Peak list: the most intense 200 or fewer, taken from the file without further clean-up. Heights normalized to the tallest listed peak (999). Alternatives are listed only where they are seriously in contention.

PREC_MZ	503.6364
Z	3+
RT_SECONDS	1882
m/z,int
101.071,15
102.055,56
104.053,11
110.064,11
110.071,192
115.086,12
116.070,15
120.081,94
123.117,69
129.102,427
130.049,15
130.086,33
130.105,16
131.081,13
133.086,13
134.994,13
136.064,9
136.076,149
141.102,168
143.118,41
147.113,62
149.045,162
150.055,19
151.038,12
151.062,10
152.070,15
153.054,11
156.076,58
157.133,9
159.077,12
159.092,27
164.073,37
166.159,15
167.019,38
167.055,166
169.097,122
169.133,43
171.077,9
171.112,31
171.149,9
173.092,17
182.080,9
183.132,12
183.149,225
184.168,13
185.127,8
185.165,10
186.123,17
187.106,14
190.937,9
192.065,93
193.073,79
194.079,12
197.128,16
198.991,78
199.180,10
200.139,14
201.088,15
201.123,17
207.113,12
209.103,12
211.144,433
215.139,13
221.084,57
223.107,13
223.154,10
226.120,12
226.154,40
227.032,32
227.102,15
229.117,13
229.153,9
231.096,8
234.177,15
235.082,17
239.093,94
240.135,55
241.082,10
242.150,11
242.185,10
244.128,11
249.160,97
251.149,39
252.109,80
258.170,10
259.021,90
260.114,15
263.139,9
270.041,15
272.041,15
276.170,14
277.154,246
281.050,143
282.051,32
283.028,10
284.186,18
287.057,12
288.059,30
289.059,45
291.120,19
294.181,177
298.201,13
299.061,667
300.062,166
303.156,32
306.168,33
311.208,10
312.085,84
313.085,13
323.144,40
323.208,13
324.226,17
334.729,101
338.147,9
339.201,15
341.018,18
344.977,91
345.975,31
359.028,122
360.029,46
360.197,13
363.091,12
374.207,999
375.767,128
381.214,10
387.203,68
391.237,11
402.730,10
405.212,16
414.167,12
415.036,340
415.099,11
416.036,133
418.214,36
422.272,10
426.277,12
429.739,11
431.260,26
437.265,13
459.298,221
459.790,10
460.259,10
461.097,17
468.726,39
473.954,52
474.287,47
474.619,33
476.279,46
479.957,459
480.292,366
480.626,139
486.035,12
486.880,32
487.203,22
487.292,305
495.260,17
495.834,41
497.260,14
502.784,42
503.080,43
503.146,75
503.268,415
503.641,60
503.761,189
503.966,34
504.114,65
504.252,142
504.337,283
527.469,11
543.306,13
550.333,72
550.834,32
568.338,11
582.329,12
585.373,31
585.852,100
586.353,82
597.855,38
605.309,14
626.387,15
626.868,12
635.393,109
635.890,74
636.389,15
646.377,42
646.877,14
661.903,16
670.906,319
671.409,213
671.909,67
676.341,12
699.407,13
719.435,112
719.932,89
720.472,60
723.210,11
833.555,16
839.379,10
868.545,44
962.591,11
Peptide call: APAVAHEIGKIFKK (very strong, 98%)
Modified residues: none; Chemical formula: C71H117N19O17; Calculated mass: 1507.8875 Da; Precursor error: -0.1 ppm; Bonds covered: 10 of 13; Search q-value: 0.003
Explained peaks: 102.055 immonium E, 110.071 immonium H, 120.081 immonium F, 129.102 y1-H2O, 130.086 y1-NH3, 130.105 y1-H2O iso1, 141.102 a2, 147.113 y1, 169.097 b2, 240.135 b3, 311.208 a4, 339.201 b4, 422.272 y3, 479.957 y13^3, 480.292 y13^3 iso1, 480.626 y13^3 iso2, 550.333 y9^2, 550.834 y9^2 iso1, 585.852 y10^2, 586.353 y10^2 iso1, 626.387 y11-H2O^2, 626.868 y11-NH3^2, 635.393 y11^2, 635.890 y11^2 iso1, 636.389 y11^2 iso2, 661.903 y12-H2O^2, 670.906 y12^2, 671.409 y12^2 iso1, 671.909 y12^2 iso2, 676.341 b7, 719.435 y13^2, 719.932 y13^2 iso1, 720.472 y6, 833.555 y7, 962.591 y8

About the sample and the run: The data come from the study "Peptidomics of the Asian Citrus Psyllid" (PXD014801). Organism of origin: Diaphorina citri. Sample preparation did not include digestion with a protease. Recorded on Orbitrap Fusion Lumos.